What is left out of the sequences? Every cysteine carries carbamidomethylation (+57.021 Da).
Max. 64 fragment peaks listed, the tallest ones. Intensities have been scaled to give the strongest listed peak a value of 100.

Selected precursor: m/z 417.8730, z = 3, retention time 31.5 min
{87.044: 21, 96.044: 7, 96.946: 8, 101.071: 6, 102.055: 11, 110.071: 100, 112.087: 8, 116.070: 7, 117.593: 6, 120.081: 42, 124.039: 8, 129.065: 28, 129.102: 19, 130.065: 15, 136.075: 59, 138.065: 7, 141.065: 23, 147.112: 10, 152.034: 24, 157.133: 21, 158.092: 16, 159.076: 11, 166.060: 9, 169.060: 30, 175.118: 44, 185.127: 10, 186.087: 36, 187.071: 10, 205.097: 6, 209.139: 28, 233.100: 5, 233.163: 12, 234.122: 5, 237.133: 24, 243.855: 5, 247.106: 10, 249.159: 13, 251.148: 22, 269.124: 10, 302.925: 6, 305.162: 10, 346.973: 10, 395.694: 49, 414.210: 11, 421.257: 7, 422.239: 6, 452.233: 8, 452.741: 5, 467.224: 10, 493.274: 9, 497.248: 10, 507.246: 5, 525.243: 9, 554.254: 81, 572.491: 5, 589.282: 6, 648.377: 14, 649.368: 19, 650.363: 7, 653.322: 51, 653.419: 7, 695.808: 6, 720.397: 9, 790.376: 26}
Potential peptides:
#1 GQYLHVSYER (0.99)
Modified residues: none; Chemical formula: C56H82N16O17; Precursor error: -5.8 ppm; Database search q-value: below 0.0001; Taxon: Nitrospira moscoviensis
Matched peaks: {"imm. Q": 101.071, "imm. E": 102.055, "imm. H": 110.071, "imm. R-NH3": 112.087, "imm. Y": 136.075, "a2": 158.092, "b2-NH3": 169.060, "y1": 175.118, "b2": 186.087, "int. HV-CO": 209.139, "int. HV": 237.133, "int. LH": 251.148, "y6++": 395.694, "int. YLH": 414.210, "y7++": 452.233, "y3": 467.224, "y4": 554.254, "y9-NH3++": 589.282, "y5": 653.322, "y6": 790.376}
Probable second peptide in the scan: LAGVAAGFK (2+), giving y1 147.112, b2 185.127, y4 422.239, y5 493.274, y7 649.368, y8 720.397

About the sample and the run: Organism: Nitrospira moscoviensis. Protein digestion was performed with trypsin. The instrument was Q Exactive.